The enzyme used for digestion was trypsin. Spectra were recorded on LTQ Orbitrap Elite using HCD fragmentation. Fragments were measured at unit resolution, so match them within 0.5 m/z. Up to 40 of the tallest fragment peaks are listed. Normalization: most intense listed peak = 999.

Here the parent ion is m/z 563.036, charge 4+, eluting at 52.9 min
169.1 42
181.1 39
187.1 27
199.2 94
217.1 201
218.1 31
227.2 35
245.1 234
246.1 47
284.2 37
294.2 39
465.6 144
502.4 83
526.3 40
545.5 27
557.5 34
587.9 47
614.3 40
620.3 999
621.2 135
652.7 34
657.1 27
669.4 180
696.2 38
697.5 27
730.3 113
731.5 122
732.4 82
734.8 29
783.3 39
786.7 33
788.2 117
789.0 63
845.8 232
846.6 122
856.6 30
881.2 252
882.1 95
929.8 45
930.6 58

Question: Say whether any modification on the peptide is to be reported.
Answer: Nope.

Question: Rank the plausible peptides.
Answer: DEFPADLASHIRYPETLFK
Certainty: 99%

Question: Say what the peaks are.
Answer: 217.1 [a2], 227.2 [b2-H2O], 245.1 [b2], 294.2 [y2], 620.3 [y16 3+], 669.4 [y17 3+], 731.5 [y12 2+], 788.2 [y13 2+ or b7], 845.8 [y14 2+], 881.2 [y15 2+], 929.8 [y16 2+]

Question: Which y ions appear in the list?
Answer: y2, y12, y14, y15, y16 and y17.

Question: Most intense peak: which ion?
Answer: The peak at m/z 620.3 comes from y16 3+, that is, the last 16 residues (PADLASHIRYPETLFK), charge 3+.

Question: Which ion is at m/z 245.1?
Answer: You are looking at b2 at m/z 245.1, which corresponds to the first 2 residues (DE), charge 1+.